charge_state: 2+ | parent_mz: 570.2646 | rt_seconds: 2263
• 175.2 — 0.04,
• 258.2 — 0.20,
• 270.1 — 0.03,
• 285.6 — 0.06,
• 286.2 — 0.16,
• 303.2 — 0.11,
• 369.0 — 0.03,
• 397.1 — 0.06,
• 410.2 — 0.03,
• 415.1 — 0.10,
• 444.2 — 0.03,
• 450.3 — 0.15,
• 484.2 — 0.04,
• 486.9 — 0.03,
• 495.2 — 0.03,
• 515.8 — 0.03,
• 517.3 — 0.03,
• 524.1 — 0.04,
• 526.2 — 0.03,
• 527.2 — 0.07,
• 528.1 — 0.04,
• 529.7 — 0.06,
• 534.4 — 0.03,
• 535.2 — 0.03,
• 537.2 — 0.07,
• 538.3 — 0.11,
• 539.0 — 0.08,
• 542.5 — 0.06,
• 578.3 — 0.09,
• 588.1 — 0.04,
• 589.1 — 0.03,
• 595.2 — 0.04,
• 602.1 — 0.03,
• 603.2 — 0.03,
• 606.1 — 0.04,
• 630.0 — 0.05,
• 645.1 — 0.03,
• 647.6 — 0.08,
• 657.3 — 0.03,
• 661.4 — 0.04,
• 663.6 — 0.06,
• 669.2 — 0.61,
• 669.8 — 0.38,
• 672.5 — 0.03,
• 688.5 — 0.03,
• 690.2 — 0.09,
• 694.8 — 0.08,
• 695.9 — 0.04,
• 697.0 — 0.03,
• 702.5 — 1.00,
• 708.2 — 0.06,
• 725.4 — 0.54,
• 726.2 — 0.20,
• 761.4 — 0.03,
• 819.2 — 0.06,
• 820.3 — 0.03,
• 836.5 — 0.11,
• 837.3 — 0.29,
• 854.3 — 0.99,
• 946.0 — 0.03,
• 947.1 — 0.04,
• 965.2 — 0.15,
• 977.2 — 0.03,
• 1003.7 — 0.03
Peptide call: (+57.02)-DLEM(+15.99)QFQR
Assignment confidence: 0.50
Could also be: D(+57.02)LEM(+15.99)QFQR (confidence 0.40)
From protein: Carnitine O-palmitoyltransferase 1, muscle isoform (Cpt1b, Q924X2)
Fragment annotation, assuming the first: 854.3 y6 | 725.4 y5 | 837.3 b6 | 726.2 y5 13C | 258.2 a2 | 286.2 b2 | 965.2 b7 | 450.3 y3 | 303.2 y2 | 836.5 y6-H2O | 415.1 b3 | 578.3 y4 | 690.2 b5 | 708.2 y5-NH3 | 397.1 b3-H2O | 175.2 y1

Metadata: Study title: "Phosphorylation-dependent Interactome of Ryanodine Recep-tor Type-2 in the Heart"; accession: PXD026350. Derived from Mus musculus. Sample conditions: material: heart ventricle lysate. Protease for the digest: trypsin. Instrument and fragmentation method: LTQ Orbitrap Discovery, CID. MS2 resolution: low (0.5 m/z tolerance).